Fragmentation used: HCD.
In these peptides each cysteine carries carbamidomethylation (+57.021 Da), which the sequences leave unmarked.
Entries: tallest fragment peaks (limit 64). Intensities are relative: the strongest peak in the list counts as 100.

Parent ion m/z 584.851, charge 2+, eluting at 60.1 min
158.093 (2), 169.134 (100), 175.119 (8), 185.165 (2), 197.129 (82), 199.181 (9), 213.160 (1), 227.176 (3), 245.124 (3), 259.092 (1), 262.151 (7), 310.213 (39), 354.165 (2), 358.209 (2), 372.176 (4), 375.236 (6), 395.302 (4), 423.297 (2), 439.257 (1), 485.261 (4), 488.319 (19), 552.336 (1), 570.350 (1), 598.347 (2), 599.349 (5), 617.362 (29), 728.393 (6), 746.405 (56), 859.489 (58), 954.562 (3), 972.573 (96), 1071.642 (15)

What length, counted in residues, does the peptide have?
It contains 10 residues.

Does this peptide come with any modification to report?
No, none to report.

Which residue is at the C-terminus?
R, arginine.

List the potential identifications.
PVLIEELLSR (confident)

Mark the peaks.
y1 +R 175.12, y2 +S 262.15, y3 +L 375.24, y4 +L 488.32, y5 +E 617.36, y6 +E 746.41, y7 +I 859.49, y8 +L 972.57, y9 +V 1071.64, b2 +PV 197.13, b3 +L 310.21, b4 +I 423.30, b5 +E 552.34, y1-NH3 158.09, y2-NH3 245.12, y3-NH3 358.21, y5-H2O 599.35, y6-H2O 728.39, y8-H2O 954.56, a2 169.13, a4 395.30, internal-VL-CO 185.17, internal-LI-CO 199.18, internal-VL 213.16, internal-LI 227.18, internal-EE 259.09, internal-IEE-H2O 354.17, internal-IEE 372.18, internal-LIEE 485.26

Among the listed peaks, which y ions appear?
y1, y2, y3, y4, y5, y6, y7, y8 and y9.